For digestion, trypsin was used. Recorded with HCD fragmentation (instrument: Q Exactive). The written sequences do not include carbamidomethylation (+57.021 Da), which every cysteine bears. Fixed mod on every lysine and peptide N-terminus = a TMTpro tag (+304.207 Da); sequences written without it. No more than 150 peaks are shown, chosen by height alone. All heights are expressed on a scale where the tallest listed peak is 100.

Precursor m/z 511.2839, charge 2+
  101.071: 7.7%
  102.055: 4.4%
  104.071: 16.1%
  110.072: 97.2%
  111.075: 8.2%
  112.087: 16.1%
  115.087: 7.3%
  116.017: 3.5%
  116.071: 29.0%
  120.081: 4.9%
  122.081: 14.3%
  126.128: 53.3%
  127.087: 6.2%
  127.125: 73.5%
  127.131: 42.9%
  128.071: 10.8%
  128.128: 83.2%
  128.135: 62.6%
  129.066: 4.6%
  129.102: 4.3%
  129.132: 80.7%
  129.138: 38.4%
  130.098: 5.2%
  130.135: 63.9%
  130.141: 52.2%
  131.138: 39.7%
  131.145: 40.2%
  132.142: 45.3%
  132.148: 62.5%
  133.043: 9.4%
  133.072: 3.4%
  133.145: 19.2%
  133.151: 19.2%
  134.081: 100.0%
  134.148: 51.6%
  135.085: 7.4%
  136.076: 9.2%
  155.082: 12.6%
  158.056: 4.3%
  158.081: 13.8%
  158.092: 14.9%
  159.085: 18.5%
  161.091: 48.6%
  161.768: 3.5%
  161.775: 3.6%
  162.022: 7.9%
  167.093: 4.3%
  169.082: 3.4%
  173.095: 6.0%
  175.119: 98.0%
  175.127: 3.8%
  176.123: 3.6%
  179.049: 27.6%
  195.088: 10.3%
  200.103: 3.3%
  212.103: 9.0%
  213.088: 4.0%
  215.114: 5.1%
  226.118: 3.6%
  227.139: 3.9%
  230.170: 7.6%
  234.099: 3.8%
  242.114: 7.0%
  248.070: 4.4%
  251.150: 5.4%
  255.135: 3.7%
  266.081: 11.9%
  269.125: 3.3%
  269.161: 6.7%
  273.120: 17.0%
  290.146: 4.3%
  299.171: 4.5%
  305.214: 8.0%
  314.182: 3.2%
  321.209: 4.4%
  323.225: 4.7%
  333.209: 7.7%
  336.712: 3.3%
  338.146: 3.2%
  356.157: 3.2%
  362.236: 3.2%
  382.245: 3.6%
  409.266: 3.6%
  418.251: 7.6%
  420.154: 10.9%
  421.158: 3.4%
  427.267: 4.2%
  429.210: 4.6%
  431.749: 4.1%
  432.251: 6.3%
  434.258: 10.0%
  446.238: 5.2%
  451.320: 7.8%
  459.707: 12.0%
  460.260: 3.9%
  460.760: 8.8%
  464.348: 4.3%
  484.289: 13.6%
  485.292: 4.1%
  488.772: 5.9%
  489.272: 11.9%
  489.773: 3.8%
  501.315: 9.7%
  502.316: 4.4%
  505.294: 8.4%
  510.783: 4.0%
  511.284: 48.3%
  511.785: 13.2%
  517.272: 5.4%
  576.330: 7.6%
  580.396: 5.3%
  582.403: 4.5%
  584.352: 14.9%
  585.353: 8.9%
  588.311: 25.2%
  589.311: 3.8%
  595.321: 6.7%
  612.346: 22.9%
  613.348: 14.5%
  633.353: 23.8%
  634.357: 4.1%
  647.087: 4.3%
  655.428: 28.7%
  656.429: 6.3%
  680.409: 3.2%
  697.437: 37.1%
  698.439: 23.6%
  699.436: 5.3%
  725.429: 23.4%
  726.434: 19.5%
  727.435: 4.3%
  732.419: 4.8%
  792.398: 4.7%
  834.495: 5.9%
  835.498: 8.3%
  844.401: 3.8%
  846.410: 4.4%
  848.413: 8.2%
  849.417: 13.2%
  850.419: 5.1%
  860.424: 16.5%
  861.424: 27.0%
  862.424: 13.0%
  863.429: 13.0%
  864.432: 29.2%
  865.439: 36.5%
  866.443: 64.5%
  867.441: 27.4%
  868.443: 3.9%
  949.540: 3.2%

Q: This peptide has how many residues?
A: Number of residues: 7.

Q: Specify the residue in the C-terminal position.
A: R (arginine).

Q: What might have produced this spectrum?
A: EAAGVDR (confident, 99%)

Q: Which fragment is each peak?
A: {"175.119": "y1 +R", "290.146": "y2 +D", "446.238": "y4 +GV", "517.272": "y5 +A", "588.311": "y6 +A", "434.258": "b1 +E", "505.294": "b2 +A", "576.330": "b3 +A", "633.353": "b4 +G", "732.419": "b5 +V", "158.092": "y1-NH3", "273.120": "y2-NH3", "429.210": "y4-NH3", "511.284": "precursor++", "102.055": "imm E", "112.087": "imm R-NH3", "305.214": "tag ion", "126.128": "tag reporter", "127.125": "tag reporter", "127.131": "tag reporter", "128.128": "tag reporter", "128.135": "tag reporter", "129.132": "tag reporter", "129.138": "tag reporter", "130.135": "tag reporter", "130.141": "tag reporter", "131.138": "tag reporter", "131.145": "tag reporter", "132.142": "tag reporter", "132.148": "tag reporter", "133.145": "tag reporter", "133.151": "tag reporter", "134.148": "tag reporter", "176.123": "y1 iso1", "511.785": "precursor++ iso1", "589.311": "y6 iso1", "634.357": "b4 iso1"}

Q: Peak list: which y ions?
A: y1, y2, y4, y5 and y6.

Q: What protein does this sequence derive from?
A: Uncharacterized protein C1orf122 (C1orf122, Q6ZSJ8), residues 13 to 19.